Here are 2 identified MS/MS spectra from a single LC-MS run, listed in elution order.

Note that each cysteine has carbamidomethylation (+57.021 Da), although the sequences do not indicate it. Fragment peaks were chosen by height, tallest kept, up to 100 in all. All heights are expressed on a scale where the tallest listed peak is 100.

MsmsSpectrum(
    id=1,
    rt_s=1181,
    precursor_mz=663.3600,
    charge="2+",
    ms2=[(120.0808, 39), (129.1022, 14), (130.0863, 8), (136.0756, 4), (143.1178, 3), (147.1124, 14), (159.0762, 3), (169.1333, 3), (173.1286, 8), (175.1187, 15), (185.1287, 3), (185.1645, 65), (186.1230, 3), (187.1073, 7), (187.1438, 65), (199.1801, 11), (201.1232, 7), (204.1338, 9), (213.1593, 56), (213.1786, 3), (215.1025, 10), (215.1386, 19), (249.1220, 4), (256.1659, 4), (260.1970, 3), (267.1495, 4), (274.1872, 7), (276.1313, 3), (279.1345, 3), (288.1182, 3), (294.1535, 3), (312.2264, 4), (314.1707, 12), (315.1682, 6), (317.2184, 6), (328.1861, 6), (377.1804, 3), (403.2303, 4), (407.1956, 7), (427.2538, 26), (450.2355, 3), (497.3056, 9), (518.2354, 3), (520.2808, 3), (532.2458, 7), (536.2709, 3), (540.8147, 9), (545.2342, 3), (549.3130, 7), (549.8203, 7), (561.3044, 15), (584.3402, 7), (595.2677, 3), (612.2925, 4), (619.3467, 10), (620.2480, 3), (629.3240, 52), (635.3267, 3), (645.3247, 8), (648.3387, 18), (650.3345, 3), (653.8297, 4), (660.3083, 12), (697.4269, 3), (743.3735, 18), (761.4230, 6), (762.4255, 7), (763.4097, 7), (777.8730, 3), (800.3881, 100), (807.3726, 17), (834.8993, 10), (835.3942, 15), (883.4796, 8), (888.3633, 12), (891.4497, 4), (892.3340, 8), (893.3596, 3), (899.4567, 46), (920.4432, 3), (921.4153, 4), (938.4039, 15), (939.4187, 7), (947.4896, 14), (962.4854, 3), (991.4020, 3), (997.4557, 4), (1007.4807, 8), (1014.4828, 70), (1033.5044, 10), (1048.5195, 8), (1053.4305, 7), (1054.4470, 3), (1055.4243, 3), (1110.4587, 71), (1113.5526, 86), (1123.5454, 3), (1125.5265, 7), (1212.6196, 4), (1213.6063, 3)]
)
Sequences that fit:
1. LVVDVGNPEEVR (99%)
Fragment matches: 175.1187 -> y1 +R | 274.1872 -> y2 +V | 403.2303 -> y3 +E | 629.3240 -> y5 +PE | 743.3735 -> y6 +N | 800.3881 -> y7 +G | 899.4567 -> y8 +V | 450.2355 -> y8 2+ | 1014.4828 -> y9 +D | 1113.5526 -> y10 +V | 1212.6196 -> y11 +V | 213.1593 -> b2 +LV | 312.2264 -> b3 +V | 427.2538 -> b4 +D | 612.2925 -> y5-NH3 | 997.4557 -> y9-NH3 | 185.1645 -> a2 | 187.1073 -> VD-CO internal | 215.1025 -> VD internal | 314.1707 -> VVD internal

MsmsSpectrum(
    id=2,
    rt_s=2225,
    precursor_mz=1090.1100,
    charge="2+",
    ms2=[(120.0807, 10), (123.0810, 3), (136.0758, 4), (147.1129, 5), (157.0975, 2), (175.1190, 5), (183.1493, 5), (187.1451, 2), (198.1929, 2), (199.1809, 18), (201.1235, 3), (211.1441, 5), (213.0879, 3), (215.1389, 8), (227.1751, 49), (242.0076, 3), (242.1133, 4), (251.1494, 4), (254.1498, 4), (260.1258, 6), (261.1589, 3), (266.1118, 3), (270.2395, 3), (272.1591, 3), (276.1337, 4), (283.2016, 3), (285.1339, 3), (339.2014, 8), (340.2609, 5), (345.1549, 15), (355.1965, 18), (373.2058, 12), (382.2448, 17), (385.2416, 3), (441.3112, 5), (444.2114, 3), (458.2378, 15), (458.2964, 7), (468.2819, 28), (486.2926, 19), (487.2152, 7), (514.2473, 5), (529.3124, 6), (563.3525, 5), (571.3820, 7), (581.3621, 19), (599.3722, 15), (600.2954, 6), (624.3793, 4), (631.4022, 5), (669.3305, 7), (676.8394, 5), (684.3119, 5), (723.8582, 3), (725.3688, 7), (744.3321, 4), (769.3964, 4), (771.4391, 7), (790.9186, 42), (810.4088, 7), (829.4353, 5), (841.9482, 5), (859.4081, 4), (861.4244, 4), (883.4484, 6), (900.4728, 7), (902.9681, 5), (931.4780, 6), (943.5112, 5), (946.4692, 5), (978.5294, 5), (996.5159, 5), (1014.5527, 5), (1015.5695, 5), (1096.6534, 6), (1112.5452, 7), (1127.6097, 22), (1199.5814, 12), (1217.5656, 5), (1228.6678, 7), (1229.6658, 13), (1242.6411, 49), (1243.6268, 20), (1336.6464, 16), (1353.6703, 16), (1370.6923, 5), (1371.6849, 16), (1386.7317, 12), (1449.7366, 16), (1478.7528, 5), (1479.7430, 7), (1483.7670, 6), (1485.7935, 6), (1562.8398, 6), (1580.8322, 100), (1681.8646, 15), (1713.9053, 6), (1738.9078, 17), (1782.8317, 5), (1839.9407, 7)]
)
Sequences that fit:
1. LLLTGTPLQN(deam)NLEELFHLL (95%)
Fragment matches: 382.2448 -> y3 +HLL | 529.3124 -> y4 +F | 771.4391 -> y6 +EL | 900.4728 -> y7 +E | 1127.6097 -> y9 +NL | 1242.6411 -> y10 +N(deam) | 1370.6923 -> y11 +Q | 1483.7670 -> y12 +L | 1580.8322 -> y13 +P | 790.9186 -> y13 2+ | 1681.8646 -> y14 +T | 1738.9078 -> y15 +G | 1839.9407 -> y16 +T | 227.1751 -> b2 +LL | 340.2609 -> b3 +L | 441.3112 -> b4 +T | 599.3722 -> b6 +GT | 1353.6703 -> y11-NH3 | 676.8394 -> y11-H2O 2+ | 1562.8398 -> y13-H2O | 861.4244 -> y15-NH3 2+ | 581.3621 -> b6-H2O | 1015.5695 -> b18-H2O 2+ | 199.1809 -> a2 | 571.3820 -> a6 | 183.1493 -> PL-CO internal | 187.1451 -> LT-CO internal | 211.1441 -> PL internal | 215.1389 -> LT internal | 242.1133 -> TGT-H2O internal | 251.1494 -> HL internal | 254.1498 -> LTG-H2O internal | 260.1258 -> TGT internal | 261.1589 -> LF internal | 272.1591 -> LTG internal | 285.1339 -> FH internal | 339.2014 -> PLQ internal | 373.2058 -> LTGT internal | 385.2416 -> LLTG internal | 120.0807 -> imm F

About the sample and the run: The sample material stems from Homo sapiens. Frag. method: HCD.